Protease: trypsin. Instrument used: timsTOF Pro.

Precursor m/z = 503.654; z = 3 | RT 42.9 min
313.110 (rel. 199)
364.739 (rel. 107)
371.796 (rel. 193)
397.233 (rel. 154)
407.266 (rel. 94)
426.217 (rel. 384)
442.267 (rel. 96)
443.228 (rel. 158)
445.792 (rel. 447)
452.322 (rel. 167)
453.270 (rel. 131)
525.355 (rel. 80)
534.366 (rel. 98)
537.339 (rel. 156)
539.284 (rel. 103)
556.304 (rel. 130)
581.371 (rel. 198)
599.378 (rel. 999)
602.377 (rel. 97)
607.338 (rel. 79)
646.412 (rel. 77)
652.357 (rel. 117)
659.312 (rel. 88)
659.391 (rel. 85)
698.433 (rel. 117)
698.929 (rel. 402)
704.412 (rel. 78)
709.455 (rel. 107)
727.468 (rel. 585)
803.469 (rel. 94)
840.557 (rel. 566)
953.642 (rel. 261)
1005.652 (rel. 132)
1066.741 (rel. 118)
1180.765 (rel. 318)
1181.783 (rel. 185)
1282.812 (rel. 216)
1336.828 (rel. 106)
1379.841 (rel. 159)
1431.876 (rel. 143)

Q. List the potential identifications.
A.
1) INTNLLIKPLLEK (99%)

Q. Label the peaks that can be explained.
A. 442.267: TNLL internal | 443.228: b4 | 452.322: LIKP internal | 453.270: PLLE internal | 525.355: y9-NH3 2+ | 539.284: b5-NH3 | 556.304: b5 | 581.371: y5-H2O | 599.378: y5 | 652.357: b6-NH3 | 698.433: y12 2+ | 709.455: y6-H2O | 727.468: y6 | 840.557: y7 | 953.642: y8 | 1066.741: y9 | 1180.765: y10

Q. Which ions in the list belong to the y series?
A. y5, y6, y7, y8, y9, y10 and y12.

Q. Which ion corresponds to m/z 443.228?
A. m/z 443.228 is assigned as b4, that is, the first 4 residues (INTN), charge 1+.